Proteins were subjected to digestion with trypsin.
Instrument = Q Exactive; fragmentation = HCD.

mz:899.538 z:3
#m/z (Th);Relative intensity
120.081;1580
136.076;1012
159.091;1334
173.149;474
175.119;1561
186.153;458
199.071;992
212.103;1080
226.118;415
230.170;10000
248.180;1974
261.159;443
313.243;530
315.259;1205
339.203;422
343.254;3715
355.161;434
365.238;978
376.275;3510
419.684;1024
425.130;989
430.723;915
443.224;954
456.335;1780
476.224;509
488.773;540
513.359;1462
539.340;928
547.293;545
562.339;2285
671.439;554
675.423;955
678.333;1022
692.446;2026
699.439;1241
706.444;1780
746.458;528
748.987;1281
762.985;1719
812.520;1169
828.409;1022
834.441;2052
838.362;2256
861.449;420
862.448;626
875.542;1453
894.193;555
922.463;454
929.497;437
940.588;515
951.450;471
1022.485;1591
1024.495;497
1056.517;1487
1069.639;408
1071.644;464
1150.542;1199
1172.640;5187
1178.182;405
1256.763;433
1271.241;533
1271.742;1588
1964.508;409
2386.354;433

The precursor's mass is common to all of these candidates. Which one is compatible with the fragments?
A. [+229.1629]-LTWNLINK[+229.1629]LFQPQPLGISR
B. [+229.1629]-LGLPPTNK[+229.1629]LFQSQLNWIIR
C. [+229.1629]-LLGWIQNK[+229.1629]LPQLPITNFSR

[+229.1629]-LLGWIQNK[+229.1629]LPQLPITNFSR (C).

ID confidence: 0.99
Annotation: 120.081: imm F | 159.091: imm W | 175.119: y1 | 230.170: intact tag | 315.259: a1 | 339.203: internal-LPQ | 343.254: b1 | 456.335: b2 | 513.359: b3 | 671.439: a4 | 699.439: b4 | 706.444: b8^2 | 762.985: b9^2 | 812.520: b5 | 834.441: y7 | 875.542: b11^2 | 940.588: b6 | 1172.640: y10